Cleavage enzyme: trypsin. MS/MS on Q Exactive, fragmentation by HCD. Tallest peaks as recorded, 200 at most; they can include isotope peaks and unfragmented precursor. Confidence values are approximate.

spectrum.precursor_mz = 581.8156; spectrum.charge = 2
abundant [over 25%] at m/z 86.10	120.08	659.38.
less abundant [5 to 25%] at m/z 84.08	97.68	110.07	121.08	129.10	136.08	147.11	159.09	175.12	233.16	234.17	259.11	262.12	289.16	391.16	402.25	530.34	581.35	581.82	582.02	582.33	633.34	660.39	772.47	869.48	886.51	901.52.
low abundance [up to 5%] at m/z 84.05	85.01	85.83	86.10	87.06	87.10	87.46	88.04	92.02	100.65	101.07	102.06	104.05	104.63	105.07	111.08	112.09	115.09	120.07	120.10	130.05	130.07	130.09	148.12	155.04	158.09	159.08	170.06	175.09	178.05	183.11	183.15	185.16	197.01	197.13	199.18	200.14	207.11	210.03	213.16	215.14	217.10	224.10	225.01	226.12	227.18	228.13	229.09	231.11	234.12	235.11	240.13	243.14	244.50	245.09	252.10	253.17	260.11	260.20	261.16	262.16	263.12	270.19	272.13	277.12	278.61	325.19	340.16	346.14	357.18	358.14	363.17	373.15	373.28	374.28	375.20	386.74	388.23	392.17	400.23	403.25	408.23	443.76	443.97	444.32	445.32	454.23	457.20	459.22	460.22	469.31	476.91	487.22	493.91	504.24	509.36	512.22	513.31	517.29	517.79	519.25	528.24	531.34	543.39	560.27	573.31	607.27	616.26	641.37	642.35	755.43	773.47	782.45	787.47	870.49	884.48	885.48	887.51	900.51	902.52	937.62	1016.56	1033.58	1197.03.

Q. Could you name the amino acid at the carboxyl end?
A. R = arginine.

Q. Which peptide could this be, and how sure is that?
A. (+42.01)-SFNLEKLNR
Conf.: firm
Other possibilities: none

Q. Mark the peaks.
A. imm E-H2O (84.05) | imm K-NH3 (84.08) | imm L/I (86.10) | imm N (87.06) | imm L/I isotope (87.10) | a1 (102.06) | imm R-NH3 (112.09) | imm F (120.08) | imm F isotope (121.08) | b1 (130.05) | y1-NH3 (158.09) | y1 (175.12) | NL-CO internal (200.14) | LE-CO internal (215.14) | NL internal (228.13) | FN-CO internal (234.12) | LE internal (243.14) | b2-H2O (259.11) | b2-H2O isotope (260.11) | FN internal (262.12) | FN internal isotope (263.12) | y2-NH3 (272.13) | b2 (277.12) | y2 (289.16) | NLE internal (357.18) | a3 (363.17) | b3-H2O (373.15) | y6 2+ (386.74) | b3 (391.16) | b3 isotope (392.17) | y3 (402.25) | y3 isotope (403.25) | y7 2+ (443.76) | b4-NH3 (487.22) | b4 (504.24) | y4-NH3 (513.31) | y8 2+ (517.29) | y8 2+ isotope (517.79) | y4 (530.34) | y4 isotope (531.34) | prec-NH3 2+ (573.31) | prec 2+ (581.82) | b5-NH3 (616.26) | y5 (659.38) | y5 isotope (660.39) | y6 (772.47) | y6 isotope (773.47) | y7-NH3 (869.48) | y7-NH3 isotope (870.49) | y7 (886.51) | y8-NH3 (1016.56) | y8 (1033.58)
Probable second peptide in the scan: FINNEVALIK/2 at m/z 580.84, with y1 (147.11) | y2 (260.20) | b2 (261.16) | y3 (373.28) | b3 (375.20) | y4 (444.32) | y5 (543.39)